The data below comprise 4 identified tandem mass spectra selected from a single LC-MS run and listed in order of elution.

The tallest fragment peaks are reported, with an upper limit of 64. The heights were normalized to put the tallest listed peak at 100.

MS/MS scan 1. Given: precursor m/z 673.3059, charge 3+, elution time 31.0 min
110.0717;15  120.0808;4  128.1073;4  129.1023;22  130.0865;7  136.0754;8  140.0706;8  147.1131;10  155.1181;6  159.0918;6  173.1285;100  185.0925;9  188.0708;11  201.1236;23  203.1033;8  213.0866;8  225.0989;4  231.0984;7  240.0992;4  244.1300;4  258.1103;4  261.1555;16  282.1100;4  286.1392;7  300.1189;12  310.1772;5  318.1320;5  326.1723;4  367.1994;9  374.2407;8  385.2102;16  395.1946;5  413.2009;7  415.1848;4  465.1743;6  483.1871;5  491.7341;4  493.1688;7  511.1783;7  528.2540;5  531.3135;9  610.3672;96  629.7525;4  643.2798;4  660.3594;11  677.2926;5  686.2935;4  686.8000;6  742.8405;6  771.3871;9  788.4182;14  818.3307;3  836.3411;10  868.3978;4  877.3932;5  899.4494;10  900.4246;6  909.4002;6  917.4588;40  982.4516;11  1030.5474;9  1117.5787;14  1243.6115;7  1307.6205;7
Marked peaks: y1 +K (147.1131); y2 +Y (310.1772); y4 +M(ox)A (528.2540); y5 +D (643.2798); y8 +PEI (982.4516); y8(2+) (491.7341); y11 +PLD (1307.6205); y15(2+) (909.4002); b2 +TV (201.1236); y1-H2O (129.1023); y1-NH3 (130.0865); a2 (173.1285); int PLD (326.1723); int EEDH (511.1783); Imm-H (110.0717); Imm-Y (136.0754)
Putative peptide: TVEEDHPLDPEIDM(ox)AYK, probability 90%
Explained intensity: 34%
Protein match: Plasma membrane ATPase (BJF96_g5017, A0A2J8C3N6)
Protein's organism: Verticillium dahliae

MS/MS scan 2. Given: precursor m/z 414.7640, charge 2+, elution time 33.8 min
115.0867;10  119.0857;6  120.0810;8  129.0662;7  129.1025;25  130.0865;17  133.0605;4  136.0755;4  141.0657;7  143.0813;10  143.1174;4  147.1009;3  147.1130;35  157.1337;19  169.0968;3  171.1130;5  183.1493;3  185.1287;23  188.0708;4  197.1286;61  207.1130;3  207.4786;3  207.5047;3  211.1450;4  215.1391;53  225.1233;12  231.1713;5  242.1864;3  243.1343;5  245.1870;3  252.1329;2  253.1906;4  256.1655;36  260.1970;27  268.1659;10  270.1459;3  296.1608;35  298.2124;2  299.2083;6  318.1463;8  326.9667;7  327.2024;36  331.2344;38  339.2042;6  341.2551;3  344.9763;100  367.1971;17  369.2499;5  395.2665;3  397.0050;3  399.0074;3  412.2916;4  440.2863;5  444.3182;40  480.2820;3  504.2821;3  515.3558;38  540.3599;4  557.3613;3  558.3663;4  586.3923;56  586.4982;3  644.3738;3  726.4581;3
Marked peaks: y1 +K (147.1130); y2 +I (260.1970); y3 +A (331.2344); y4 +L (444.3182); y5 +A (515.3558); y6 +A (586.3923); b2 +EL (243.1343); y1-H2O (129.1025); y1-NH3 (130.0865); y2-H2O (242.1864); b2-H2O (225.1233); b3-H2O (296.1608); b4-H2O (367.1971); b5-H2O (480.2820); a2 (215.1391); int AA-CO (115.0867); int AA (143.0813); int LA-CO (157.1337); int LA (185.1287); int LAA (256.1655); int LAI (298.2124); int AALA (327.2024); int LAAL (369.2499)
Putative peptide: ELAALAIK, probability 90% or ELAALALK, probability 10%
These differ only by I and L, which have the same mass.
Explained intensity: 62%

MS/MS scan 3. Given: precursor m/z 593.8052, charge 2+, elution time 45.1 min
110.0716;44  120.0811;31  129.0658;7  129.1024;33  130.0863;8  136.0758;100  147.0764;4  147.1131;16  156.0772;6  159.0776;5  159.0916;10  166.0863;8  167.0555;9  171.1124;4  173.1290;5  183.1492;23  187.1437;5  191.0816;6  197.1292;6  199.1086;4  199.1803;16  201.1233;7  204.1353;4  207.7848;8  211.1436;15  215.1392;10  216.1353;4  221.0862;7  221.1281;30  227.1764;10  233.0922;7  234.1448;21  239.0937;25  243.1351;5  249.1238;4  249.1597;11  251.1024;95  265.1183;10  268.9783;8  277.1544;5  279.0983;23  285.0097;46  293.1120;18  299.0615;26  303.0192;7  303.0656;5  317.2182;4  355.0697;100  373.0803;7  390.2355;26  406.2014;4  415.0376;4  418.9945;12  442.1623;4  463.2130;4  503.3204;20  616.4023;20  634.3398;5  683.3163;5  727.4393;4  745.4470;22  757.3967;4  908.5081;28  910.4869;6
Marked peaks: y1 +K (147.1131); y2 +S (234.1448); y4 +GV (390.2355); y5 +L (503.3204); y6 +I (616.4023); y7 +E (745.4470); y8 +Y (908.5081); b2 +DY (279.0983); b3 +Y (442.1623); y1-H2O (129.1024); y1-NH3 (130.0863); y2-H2O (216.1353); y7-H2O (727.4393); a2 (251.1024); int YEI (406.2014); Imm-Y (136.0758)
Putative peptide: DYYEILGVSK, probability 99%
Explained intensity: 41%

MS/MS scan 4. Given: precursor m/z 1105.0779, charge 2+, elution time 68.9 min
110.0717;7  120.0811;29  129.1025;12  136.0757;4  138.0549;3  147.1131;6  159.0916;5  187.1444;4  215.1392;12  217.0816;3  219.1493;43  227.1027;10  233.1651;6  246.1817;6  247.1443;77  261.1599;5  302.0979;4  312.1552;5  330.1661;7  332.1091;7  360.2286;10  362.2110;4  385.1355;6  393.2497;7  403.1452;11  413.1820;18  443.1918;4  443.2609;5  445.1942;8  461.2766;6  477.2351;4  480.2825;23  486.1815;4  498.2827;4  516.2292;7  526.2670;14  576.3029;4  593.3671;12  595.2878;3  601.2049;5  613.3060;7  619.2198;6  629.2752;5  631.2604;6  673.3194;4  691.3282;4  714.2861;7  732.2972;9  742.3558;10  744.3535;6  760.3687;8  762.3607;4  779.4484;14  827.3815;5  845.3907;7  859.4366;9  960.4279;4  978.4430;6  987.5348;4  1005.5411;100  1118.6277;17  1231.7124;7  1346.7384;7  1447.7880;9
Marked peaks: y1 +K (147.1131); y2 +V (246.1817); y3 +F (393.2497); y4 +S (480.2825); y5 +L (593.3671); y6 +W (779.4484); y8 +PE (1005.5411); y9 +I (1118.6277); y10 +L (1231.7124); y11 +D (1346.7384); y12 +T (1447.7880); b2 +VF (247.1443); b3 +I (360.2286); b4 +T (461.2766); b5 +D (576.3029); b6 +D (691.3282); b7 +A (762.3607); b9 +TD (978.4430); y1-H2O (129.1025); y8-H2O (987.5348); b6-H2O (673.3194); b7-H2O (744.3535); b9-H2O (960.4279); a2 (219.1493); int IT-CO (187.1444); int IT (215.1392); int TD (217.0816); int PE (227.1027); int FI-CO (233.1651); int FI (261.1599); int DDA (302.0979); int ITD-H2O (312.1552); int ITD (330.1661); int TDD (332.1091); int FIT (362.2110); int TDDA (403.1452); int PEW (413.1820); int ITDD (445.1942); int FITD (477.2351); int IPEW (526.2670); int PEWLSF (760.3687); Imm-F (120.0811); Imm-W (159.0916)
Putative peptide: VFITDDATDLIPEWLSFVK, probability 99%
Explained intensity: 82%

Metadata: Digestion protease: trypsin. The spectra come from Q Exactive, and fragmentation was by HCD.